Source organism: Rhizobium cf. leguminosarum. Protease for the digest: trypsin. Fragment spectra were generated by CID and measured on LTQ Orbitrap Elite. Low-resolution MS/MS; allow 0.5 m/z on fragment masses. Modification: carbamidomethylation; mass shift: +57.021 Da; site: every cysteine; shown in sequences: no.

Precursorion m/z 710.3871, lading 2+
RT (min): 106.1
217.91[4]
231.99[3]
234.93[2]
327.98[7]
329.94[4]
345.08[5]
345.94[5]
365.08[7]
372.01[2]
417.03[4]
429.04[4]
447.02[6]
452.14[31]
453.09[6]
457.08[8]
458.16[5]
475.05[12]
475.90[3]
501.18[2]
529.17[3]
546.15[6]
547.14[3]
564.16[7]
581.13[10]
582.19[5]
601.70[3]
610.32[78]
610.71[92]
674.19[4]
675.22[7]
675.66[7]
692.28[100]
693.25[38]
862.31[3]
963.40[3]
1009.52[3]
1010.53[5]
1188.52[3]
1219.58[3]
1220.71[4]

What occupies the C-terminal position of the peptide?
Arginine (R).

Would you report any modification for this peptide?
Modifications to report: none.

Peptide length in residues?
Residues: 13.

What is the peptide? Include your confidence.
SLPLFDSMAILGR - secure

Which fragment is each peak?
{"610.71": "y11++", "345.08": "y3", "862.31": "y8", "1009.52": "y9", "529.17": "y5", "231.99": "y2", "1188.52": "b11", "1219.58": "y11"}